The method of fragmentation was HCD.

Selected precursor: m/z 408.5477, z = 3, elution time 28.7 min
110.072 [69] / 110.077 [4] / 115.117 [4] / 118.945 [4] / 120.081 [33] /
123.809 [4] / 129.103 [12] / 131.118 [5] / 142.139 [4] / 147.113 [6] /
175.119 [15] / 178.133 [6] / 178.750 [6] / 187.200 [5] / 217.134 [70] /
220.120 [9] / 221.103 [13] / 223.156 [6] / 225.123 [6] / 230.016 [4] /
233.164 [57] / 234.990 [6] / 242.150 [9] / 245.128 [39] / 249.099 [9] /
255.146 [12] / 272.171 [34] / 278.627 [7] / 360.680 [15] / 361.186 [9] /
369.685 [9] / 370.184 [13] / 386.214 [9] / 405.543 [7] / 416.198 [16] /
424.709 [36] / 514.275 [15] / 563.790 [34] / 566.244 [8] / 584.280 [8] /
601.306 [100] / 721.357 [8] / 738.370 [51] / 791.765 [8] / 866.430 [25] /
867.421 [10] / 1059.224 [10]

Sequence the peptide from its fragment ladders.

Charge 3+ and m/z 408.5477 put the neutral mass of the precursor at 1222.621 Da.

In the y series, reading runs from the C-terminus and begins at water plus a proton (19.018):
y1 175.119: +156.101 = R
y2 272.171: +97.052 = P
y3 386.214: +114.043 = N
y4 514.275: +128.061 = Q
y5 601.306: +87.031 = S
y6 738.370: +137.064 = H
y7 866.430: +128.060 = Q
Interval from the last y ion to the full peptide (MH+): 357.20 = a gap, left open

Together the steps give [gap 357.20]QHSQNPR, with each open stretch written as its mass.

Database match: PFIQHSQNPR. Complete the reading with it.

- PFI: calculated 357.205, observed 357.20
Total: 1222.621 Da calculated, 1222.621 Da from the precursor.

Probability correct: 99%
Annotated peaks:
175.12: y1
272.17: y2
386.21: y3
514.28: y4
601.31: y5
738.37: y6
369.69: y6(2+)
866.43: y7
563.79: y9(2+)
245.13: b2
255.15: y2-NH3
584.28: y5-NH3
360.68: y6-H2O(2+)
424.71: y7-H2O(2+)
217.13: a2
242.15: IQ internal
110.07: imm. H
120.08: imm. F